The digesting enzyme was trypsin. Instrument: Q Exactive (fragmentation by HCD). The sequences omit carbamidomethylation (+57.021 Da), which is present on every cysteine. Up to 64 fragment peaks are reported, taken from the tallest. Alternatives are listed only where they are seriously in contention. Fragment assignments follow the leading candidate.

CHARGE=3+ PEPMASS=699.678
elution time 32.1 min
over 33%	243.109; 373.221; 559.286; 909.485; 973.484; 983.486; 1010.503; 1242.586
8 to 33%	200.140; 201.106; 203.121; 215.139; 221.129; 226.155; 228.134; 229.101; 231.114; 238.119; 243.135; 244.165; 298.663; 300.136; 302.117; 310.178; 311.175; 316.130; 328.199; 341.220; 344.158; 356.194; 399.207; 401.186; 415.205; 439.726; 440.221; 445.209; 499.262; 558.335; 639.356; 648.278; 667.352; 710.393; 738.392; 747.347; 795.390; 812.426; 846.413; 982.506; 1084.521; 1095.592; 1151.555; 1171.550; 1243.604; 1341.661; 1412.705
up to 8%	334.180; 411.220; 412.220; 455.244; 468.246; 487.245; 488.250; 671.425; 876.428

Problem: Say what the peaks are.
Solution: b(3) at 243.109, PMA internal at 300.136, y(5)-NH3^2 at 316.130, a(4) at 328.199, b(4) at 356.194, y(3) at 373.221, PMAV internal at 399.207, TPMA internal at 401.186, y(7)-NH3^2 at 415.205, b(5)-NH3 at 440.221, y(4) at 488.250, y(5) at 648.278, y(6) at 747.347, y(7) at 846.413, y(8) at 983.486, y(9) at 1084.521, y(10) at 1171.550, y(11) at 1242.586, y(12) at 1341.661, y(13) at 1412.705

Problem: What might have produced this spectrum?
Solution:
* GANITPMAVASTHVVCDPTR (0.99)

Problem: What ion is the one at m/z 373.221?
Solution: m/z 373.221 is y(3): the last 3 residues (PTR), charge 1+.

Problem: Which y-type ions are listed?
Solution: y3, y4, y5, y6, y7, y8, y9, y10, y11, y12 and y13.

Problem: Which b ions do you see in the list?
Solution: b3 and b4.

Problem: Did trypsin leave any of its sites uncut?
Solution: The peptide contains none.